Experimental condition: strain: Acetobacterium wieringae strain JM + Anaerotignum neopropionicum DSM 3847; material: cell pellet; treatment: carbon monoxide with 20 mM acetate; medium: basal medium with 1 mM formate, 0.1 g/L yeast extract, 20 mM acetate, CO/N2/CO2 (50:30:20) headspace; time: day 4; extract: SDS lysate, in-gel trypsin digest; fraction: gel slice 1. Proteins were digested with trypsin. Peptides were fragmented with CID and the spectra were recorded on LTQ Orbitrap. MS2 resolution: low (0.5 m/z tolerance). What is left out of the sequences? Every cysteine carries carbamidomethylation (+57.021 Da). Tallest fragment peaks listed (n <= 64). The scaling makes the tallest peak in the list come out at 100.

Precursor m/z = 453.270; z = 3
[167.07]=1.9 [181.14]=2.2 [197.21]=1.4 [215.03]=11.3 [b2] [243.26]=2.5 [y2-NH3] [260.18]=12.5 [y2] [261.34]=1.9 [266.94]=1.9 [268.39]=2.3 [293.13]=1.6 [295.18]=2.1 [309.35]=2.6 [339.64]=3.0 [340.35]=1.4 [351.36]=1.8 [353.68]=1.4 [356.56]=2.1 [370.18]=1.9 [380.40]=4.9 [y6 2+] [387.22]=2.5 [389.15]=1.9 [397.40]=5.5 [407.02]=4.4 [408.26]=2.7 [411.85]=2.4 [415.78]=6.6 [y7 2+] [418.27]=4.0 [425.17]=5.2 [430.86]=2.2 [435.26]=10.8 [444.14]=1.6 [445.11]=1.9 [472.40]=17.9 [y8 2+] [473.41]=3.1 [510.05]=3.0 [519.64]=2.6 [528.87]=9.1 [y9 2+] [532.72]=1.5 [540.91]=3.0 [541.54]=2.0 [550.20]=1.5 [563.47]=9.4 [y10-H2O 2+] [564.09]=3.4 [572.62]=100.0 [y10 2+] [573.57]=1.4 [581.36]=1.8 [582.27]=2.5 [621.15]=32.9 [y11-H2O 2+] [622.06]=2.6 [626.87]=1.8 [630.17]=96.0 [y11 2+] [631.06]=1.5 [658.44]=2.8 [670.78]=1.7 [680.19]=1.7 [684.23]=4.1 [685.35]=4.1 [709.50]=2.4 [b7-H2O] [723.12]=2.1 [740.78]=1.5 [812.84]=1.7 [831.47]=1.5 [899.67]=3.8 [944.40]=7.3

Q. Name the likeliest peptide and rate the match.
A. {"VDSLIAKIEELK": 0.99}

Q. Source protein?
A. Aldehyde-alcohol dehydrogenase (adhE, A0A136WFY6, Anaerotignum neopropionicum), residues 810 to 821.

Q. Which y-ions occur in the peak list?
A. y2, y6, y7, y8, y9, y10 and y11.